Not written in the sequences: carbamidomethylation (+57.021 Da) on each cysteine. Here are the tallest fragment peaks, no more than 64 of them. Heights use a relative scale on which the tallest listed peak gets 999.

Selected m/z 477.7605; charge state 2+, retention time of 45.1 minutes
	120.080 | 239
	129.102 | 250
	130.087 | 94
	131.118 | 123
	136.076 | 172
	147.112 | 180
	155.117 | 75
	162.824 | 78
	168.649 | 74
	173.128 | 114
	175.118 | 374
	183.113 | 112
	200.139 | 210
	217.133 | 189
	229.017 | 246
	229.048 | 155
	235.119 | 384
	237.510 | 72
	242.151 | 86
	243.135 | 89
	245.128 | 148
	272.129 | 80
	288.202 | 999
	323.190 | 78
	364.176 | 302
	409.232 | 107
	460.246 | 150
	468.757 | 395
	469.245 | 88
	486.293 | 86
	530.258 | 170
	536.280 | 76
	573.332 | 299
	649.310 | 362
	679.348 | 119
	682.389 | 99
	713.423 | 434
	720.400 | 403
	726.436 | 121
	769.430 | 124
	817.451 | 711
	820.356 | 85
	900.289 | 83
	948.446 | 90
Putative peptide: HPFLGDLR - very strong
Precursor mass error: -1.9 ppm
Matched intensity: 60%
Bonds covered: 6 of 7
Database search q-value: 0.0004
From protein: Melanoma-associated antigen D4 (MAGED4, Q96JG8)
Protein positions: 539-546
Species: Homo sapiens
Stretches of unproven order: G5-D6
Peak identities: {"Imm-F": 120.080, "y1+": 175.118, "internal-PF-CO": 217.133, "b2+": 235.119, "internal-PF": 245.128, "y2+": 288.202, "b3-H2O+": 364.176, "y7++": 409.232, "y4+": 460.246, "p-H2O++": 468.757, "p-NH3++": 469.245, "internal-PFLGD": 530.258, "y5+": 573.332, "b6-H2O+": 649.310, "y6+": 720.400, "y7+": 817.451}

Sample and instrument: Organism: Homo sapiens. The sample: material: frontal cortex; clinical group: Alzheimer's disease. Proteins were subjected to digestion with trypsin. Fragmentation: HCD; instrument: Orbitrap Eclipse.